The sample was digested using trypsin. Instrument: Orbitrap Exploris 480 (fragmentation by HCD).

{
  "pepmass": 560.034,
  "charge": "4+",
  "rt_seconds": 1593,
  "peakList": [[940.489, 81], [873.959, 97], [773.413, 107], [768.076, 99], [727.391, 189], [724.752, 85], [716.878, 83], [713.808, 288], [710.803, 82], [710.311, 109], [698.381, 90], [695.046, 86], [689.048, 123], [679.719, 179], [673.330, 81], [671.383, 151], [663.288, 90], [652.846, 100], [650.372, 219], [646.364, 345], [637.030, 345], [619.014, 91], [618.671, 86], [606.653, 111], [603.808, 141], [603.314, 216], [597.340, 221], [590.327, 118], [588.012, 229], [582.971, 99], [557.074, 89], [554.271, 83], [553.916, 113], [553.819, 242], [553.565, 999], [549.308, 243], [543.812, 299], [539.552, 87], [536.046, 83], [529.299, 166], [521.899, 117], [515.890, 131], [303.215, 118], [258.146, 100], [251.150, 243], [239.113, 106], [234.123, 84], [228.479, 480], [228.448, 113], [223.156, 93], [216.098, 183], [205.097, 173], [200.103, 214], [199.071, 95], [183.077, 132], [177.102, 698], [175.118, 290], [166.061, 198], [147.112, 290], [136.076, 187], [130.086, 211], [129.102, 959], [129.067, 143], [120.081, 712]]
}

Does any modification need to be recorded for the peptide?
No reportable modification.

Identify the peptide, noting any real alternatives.
1) GFSQASNLQVHQNVHTGEKR (0.99)

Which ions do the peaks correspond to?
{"120.081": "imm. F", "177.102": "a2", "175.118": "y1", "603.314": "y10 2+", "727.391": "y6", "205.097": "b2", "303.215": "y2", "590.327": "y5", "606.653": "y16 3+", "773.413": "y13 2+", "652.846": "y11 2+", "582.971": "y15 3+", "873.959": "y15 2+", "716.878": "y12 2+", "940.489": "y8"}